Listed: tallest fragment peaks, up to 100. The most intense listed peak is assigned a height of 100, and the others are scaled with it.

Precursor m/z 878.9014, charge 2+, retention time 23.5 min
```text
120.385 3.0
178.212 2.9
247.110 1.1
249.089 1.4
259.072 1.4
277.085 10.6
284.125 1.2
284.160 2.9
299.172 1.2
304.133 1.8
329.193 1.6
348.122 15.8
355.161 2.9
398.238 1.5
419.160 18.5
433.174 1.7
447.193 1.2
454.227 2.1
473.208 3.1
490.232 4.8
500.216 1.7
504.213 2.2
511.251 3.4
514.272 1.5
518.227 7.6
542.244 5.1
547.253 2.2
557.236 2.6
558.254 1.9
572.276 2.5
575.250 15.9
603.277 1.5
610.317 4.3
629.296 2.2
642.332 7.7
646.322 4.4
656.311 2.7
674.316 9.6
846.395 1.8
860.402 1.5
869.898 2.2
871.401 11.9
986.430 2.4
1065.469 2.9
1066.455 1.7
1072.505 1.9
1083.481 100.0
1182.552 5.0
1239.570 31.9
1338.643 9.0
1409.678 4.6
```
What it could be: {"M(ox)EAAVGVPDGGDQGGAGPR": "99%"}
PTMs: oxidation on M1
Precursor mass error: +2.1 ppm
Explained intensity: 90%
Residues whose order the peaks leave open: M1-E2, G10-D12, G14-A16, G17-R19
Explained peaks: a2 (249.089) | b2-H2O (259.072) | b2 (277.085) | b3-CH4SO (284.125) | int. AAVG (299.172) | y3 (329.193) | b3 (348.122) | b4-CH4SO (355.161) | b4 (419.160) | b5-CH4SO (454.227) | a5 (490.232) | b5-H2O (500.216) | b6-CH4SO (511.251) | y6 (514.272) | b5 (518.227) | y12 2+ (542.244) | a6 (547.253) | b6-H2O (557.236) | b6 (575.250) | b7-CH4SO (610.317) | y7 (642.332) | a7 (646.322) | b7-H2O (656.311) | b7 (674.316) | precursor-H2O 2+ (869.898) | y10 (871.401) | y11 (986.430) | y12-H2O (1065.469) | y12-NH3 (1066.455) | y12 (1083.481) | y13 (1182.552) | y14 (1239.570) | y15 (1338.643) | y16 (1409.678)

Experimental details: Sample details: run type: standard; material: synthetic tryptic peptide pool. Run on Orbitrap Fusion ETD, fragmented with HCD. Origin: chemical peptide synthesis.